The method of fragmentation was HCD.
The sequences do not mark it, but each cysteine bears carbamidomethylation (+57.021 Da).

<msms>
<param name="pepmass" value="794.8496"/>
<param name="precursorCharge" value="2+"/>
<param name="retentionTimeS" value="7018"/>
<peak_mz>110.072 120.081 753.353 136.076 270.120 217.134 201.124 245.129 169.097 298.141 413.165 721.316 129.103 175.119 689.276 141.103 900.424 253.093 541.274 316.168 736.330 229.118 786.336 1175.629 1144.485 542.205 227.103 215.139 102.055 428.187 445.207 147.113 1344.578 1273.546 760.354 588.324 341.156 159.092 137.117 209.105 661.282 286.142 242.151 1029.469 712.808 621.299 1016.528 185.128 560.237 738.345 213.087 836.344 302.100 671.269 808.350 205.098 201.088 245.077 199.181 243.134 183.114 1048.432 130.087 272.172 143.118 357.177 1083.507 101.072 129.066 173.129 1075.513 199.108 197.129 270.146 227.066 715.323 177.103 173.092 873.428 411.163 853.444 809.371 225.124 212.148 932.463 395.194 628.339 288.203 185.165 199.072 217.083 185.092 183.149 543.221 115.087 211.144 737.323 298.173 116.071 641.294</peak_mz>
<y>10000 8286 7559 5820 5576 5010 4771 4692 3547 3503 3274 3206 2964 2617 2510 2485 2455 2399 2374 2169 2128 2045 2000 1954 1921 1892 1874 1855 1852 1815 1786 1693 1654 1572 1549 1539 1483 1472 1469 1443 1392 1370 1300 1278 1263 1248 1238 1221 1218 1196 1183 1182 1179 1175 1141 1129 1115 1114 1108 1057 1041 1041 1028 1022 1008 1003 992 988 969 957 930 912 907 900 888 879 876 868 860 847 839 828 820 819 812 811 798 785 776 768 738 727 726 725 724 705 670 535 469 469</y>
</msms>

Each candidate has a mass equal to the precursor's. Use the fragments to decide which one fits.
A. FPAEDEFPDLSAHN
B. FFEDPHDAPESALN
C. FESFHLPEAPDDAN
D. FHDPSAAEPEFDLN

FPAEDEFPDLSAHN, option A.

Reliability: near certain
Assignments:
y_2	270.12
y_3	341.16
y_4	428.19
y_5	541.27
y_7	753.35
y_8	900.42
y_9	1029.47
y_10	1144.49
y_11	1273.55
y_12	1344.58
y_13²⁺	721.32
b_2	245.13
b_3	316.17
b_4	445.21
b_5	560.24
b_6	689.28
b_7	836.34
b_9	1048.43
y_2-NH3	253.09
y_4-NH3	411.16
y_7-NH3	736.33
y_13-NH3²⁺	712.81
b_6-H2O	671.27
a_2	217.13
a_6	661.28
a_7	808.35
p-NH3²⁺	786.34
int(PA-CO)	141.10
int(PA)	169.10
int(AE-CO)	173.09
int(LS-CO)	173.13
int(LS-H2O)	183.11
int(PD-CO)	185.09
int(AE)	201.09
int(LS)	201.12
int(AH)	209.11
int(PD)	213.09
int(ED-CO)	217.08
int(ED-H2O)	227.07
int(DL)	229.12
int(ED)	245.08
int(PAE)	298.14
int(PAED)	413.17
int(PDLSAH)	621.30
imm(E)	102.06
imm(H)	110.07
imm(F)	120.08